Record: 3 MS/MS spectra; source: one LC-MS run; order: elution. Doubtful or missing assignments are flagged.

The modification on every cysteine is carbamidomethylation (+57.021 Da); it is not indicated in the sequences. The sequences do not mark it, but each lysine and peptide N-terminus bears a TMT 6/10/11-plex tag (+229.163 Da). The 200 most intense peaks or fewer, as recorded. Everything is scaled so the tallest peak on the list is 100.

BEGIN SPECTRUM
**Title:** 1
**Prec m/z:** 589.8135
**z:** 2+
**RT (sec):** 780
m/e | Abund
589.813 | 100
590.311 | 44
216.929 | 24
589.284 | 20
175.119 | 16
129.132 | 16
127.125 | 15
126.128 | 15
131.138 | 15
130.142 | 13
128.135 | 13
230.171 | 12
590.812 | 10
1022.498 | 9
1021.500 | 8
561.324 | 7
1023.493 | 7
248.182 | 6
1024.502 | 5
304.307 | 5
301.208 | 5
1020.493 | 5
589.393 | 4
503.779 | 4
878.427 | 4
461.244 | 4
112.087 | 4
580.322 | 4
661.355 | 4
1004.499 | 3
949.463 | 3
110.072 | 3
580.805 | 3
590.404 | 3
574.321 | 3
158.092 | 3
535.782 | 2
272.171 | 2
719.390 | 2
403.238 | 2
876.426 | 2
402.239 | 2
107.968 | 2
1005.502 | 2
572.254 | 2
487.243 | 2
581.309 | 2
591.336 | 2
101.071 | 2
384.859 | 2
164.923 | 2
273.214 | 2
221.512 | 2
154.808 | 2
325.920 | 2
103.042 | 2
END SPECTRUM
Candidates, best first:
  ACLSGGTQR 60%
Explained peaks: Imm-Q (101.071) | Imm-R-NH3 (112.087) | reporter ion (126.128) | reporter ion (127.125) | reporter ion (128.135) | reporter ion (129.132) | reporter ion (130.142) | reporter ion (131.138) | y1-NH3 (158.092) | y1 (175.119) | whole tag (230.171) | a1 (273.214) | b1 (301.208) | b2 (461.244) | b3 (574.321) | precursor-H2O 2+ (580.805) | precursor-H2O 2+ M+1 (581.309) | precursor 2+ (589.813) | precursor 2+ M+1 (590.311) | precursor 2+ M+2 (590.812) | b4 (661.355) | y8 (878.427) | b8 (1004.499) | b8 M+1 (1005.502)

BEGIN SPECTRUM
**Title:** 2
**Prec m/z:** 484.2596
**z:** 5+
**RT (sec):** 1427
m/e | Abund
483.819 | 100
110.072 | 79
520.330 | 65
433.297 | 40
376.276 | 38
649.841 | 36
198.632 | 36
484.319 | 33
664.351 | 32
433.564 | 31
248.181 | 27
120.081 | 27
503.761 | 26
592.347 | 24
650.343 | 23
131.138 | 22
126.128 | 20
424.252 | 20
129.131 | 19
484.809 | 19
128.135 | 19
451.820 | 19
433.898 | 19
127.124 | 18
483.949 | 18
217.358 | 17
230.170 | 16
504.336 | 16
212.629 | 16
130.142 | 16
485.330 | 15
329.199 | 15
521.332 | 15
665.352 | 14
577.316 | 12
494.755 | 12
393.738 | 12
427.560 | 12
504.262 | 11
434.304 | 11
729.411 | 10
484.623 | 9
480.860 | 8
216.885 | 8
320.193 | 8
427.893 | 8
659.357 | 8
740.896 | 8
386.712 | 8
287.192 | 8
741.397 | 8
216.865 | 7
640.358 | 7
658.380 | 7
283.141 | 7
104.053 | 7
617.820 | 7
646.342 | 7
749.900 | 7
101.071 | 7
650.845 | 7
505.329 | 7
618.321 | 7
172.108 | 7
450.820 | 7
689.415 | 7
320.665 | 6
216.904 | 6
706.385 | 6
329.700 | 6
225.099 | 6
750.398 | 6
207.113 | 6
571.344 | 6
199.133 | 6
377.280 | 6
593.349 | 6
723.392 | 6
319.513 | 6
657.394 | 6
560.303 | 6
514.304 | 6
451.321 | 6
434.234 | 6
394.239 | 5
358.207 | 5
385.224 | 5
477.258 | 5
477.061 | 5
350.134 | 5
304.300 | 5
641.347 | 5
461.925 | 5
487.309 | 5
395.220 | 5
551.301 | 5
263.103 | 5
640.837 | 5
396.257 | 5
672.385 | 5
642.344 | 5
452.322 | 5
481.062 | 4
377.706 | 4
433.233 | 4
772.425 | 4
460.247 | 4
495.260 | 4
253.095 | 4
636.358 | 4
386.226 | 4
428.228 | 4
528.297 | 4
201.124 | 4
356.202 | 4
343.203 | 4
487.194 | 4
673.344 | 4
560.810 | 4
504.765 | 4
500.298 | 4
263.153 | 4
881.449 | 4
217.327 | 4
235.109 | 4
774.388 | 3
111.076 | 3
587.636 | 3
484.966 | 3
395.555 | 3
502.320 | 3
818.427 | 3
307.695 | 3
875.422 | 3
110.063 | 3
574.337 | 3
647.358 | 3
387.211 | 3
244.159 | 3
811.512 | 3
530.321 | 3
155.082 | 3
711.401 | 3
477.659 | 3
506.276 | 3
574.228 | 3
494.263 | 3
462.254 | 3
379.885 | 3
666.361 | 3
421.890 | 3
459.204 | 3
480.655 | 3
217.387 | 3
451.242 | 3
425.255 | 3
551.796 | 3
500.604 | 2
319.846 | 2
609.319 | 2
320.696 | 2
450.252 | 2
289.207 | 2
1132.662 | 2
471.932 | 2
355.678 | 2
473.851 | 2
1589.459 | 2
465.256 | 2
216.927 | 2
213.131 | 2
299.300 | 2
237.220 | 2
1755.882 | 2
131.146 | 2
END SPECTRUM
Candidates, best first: no confident match

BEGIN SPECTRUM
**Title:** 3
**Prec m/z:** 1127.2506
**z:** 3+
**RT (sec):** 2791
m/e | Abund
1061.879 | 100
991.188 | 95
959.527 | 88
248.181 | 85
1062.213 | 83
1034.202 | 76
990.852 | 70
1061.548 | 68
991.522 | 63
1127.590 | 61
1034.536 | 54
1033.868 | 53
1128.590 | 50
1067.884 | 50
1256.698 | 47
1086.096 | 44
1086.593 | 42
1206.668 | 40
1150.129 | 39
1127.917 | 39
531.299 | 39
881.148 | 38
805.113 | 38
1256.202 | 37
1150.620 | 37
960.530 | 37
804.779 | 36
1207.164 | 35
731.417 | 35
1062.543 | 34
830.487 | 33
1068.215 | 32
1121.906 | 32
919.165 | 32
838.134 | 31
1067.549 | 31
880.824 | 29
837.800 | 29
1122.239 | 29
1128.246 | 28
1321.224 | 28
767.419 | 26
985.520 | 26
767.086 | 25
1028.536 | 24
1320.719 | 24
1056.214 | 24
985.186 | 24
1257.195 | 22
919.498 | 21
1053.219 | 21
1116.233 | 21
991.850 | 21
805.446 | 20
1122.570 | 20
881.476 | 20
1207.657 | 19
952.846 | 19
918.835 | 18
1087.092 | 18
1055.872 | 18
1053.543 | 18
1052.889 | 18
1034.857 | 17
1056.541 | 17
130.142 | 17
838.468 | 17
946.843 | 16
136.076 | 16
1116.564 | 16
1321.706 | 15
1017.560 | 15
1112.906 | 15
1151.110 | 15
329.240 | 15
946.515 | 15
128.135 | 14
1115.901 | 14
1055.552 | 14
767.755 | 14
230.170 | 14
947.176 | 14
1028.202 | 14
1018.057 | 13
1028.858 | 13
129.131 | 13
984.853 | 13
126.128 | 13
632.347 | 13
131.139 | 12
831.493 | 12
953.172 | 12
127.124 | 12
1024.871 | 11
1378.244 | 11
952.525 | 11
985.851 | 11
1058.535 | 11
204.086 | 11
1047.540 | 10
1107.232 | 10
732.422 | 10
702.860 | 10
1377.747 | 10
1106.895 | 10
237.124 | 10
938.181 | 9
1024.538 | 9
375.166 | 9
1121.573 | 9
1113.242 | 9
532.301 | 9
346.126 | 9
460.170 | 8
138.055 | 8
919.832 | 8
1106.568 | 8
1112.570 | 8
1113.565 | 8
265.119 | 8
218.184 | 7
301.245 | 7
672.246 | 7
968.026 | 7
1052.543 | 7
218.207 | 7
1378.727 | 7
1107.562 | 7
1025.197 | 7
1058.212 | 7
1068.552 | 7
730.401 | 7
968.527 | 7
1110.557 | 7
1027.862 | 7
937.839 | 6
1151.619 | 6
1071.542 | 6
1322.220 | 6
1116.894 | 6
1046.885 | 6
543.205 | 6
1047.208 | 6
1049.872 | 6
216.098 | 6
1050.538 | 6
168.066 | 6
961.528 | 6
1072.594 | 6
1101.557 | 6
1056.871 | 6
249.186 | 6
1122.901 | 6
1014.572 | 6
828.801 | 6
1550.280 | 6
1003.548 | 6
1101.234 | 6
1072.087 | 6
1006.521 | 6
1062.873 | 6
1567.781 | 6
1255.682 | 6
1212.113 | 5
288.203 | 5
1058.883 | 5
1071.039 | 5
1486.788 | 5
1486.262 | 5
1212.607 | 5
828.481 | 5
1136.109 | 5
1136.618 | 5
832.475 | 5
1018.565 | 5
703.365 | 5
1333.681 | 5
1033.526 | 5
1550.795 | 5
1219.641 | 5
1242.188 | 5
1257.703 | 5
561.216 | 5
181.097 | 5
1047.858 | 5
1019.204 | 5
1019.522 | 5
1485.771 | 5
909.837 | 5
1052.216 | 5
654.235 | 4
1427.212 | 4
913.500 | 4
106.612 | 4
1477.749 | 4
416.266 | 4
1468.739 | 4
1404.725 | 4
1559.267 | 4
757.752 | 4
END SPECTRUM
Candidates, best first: unidentified

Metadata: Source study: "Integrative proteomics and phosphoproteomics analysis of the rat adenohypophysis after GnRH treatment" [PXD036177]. Taxonomy: Rattus norvegicus. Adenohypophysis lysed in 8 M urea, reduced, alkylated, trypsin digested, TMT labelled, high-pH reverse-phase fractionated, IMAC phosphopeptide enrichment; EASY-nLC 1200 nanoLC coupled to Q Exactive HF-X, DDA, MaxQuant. Recorded for this sample: material: adenohypophysis; multiplexed conditions: negative control and GnRH (gonadorelin) treated. Cleavage enzyme: trypsin. Precursors were fragmented using HCD.